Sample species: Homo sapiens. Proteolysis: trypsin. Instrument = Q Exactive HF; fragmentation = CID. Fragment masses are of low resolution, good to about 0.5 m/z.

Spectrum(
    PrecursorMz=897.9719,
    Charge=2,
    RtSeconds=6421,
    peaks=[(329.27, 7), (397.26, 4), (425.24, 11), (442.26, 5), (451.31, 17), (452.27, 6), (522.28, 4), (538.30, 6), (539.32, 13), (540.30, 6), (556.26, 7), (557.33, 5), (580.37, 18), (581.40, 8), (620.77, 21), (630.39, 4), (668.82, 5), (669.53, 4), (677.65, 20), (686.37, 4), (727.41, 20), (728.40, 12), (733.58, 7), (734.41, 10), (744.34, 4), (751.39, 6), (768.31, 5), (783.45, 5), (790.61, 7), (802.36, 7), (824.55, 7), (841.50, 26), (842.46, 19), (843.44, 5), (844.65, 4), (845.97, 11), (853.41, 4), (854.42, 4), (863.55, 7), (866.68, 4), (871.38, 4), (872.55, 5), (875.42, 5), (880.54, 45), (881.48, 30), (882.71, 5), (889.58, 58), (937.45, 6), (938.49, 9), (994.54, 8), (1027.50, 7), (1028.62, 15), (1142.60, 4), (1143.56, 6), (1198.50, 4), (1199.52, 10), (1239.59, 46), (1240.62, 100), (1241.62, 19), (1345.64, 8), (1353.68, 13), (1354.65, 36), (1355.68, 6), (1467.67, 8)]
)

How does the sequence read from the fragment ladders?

Precursor: m/z 897.9719; charge: 2+; neutral mass: 1793.929 Da.

For the y series, read from the C-terminus and start from water plus a proton (19.018):
y1 451.31: +432.29 = K(+304.21)
y2 580.37: +129.06 = E
y3 727.41: +147.04 = F
y4 841.50: +114.09 = N
y5 1027.50: +186.00 = W
y6 1142.60: +115.10 = D
y7 1239.59: +96.99 = P
y8 1353.68: +114.09 = N
Step from the last y ion to MH+: 441.26 = an open gap

Start at 1.007 (a proton) and follow the b series from the N-terminus:
b ion 329.27: +328.26 = an open gap
b ion 442.26: +112.99 = L/I
b ion 556.26: +114.00 = N
b ion 768.31: +212.05 = a mass that would fit D + P, or L/I + V

The steps fix (328.26 Da)LNPDWNFEK[+304.2071], where a mass stands for residues that they leave open. Mass does not tell L from I, so L stands for either.

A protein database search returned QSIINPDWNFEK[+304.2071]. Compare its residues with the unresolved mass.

QSI accounts for the 328.26 gap (calc. 328.175).
Total: 1793.927 Da calculated, 1793.929 Da from the precursor.

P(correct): 99%
Peak assignments:
mz,ion
1239.59,y7
841.50,y4
620.77,y7(2+)
677.65,y8(2+)
727.41,y3
580.37,y2
451.31,y1
539.32,b5-NH3
1353.68,y8
728.40,y3+i
425.24,b4-NH3
581.40,y2+i
556.26,b5
790.61,y10(2+)
329.27,b3
1027.50,y5
538.30,b5-H2O
751.39,b7-NH3
937.45,b8-NH3
540.30,b5-NH3+i
452.27,y1+i
768.31,b7
442.26,b4
1198.50,b10-NH3
1142.60,y6